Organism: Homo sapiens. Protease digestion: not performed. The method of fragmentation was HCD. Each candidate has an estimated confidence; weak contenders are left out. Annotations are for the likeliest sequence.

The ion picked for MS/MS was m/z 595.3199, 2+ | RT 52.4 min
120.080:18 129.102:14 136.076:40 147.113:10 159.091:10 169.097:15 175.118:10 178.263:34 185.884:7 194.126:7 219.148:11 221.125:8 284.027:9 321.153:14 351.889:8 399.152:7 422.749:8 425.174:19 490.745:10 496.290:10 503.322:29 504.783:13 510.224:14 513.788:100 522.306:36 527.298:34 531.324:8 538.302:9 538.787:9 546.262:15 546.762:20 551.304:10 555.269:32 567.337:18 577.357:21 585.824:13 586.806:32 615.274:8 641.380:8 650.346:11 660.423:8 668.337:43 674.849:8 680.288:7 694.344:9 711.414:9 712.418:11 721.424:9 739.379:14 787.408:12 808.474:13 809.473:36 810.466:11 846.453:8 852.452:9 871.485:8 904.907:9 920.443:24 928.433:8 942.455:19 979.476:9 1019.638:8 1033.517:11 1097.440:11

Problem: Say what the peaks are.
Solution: 522.306 (y4); 694.344 (y6 +GD); 920.443 (y8 +PE); 1033.517 (y9 +L); 496.290 (b4); 668.337 (b6 +GD); 739.379 (b7 +A); 852.452 (b8 +L); 504.783 (b9++ +R); 321.153 (y2-NH3); 586.806 (precursor-NH3++); 399.152 (int. PEGD); 136.076 (imm. Y)

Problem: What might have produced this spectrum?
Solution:
  RLPEGDALRY, probability 99%

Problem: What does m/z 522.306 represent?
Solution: The peak at m/z 522.306 is the ion y4, which here means the last 4 residues (ALRY), charge 1+.

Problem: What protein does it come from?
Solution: Lysine-specific demethylase 5B (KDM5B, Q9UGL1), residues 1245 to 1254.

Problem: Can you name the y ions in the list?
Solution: y4, y6, y8 and y9.